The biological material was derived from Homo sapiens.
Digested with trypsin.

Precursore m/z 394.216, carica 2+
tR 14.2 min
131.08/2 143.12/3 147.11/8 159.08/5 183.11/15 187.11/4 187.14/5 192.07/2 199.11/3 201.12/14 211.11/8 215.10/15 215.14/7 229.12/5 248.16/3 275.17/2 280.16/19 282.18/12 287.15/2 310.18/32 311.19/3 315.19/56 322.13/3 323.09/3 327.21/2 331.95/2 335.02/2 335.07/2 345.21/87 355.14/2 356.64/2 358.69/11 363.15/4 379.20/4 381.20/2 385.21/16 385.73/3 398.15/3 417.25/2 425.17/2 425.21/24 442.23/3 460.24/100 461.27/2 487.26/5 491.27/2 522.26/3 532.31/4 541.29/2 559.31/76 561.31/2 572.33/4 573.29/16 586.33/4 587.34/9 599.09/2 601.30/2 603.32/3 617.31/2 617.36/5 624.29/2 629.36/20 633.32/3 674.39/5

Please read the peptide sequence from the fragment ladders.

For precursor m/z 394.216 and charge 2+: neutral mass 786.417 Da.

y series, C-terminal end first, starting from the mass of water plus a proton (19.018):
y1 147.11: +128.09 = K
y2 248.16: +101.05 = T
y3 345.21: +97.05 = P
y4 460.24: +115.03 = D
y5 559.31: +99.07 = V
Beyond the last y ion, up to the whole peptide (MH+): 228.11 = perhaps D + L/I, or E + V (order unknown)

So far the sequence reads [228.11]VDPTK, with masses in place of the unread parts.

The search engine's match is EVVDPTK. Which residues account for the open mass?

228.11: EV, 228.111 by calculation
Calculated mass 786.412 Da; observed 786.417 Da.

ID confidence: 0.99
Peak annotations: y1 147.11 | y2 248.16 | y3 345.21 | y4 460.24 | y5 559.31 | y5^2 280.16 | b2 229.12 | y3-18 327.21 | y4-18 442.23 | b2-18 211.11 | b3-18 310.18 | b4-18 425.21 | b5-18 522.26 | a2 201.12 | precursor-18^2 385.21 | internal VD-28 187.11 | internal PT 199.11 | internal VD 215.10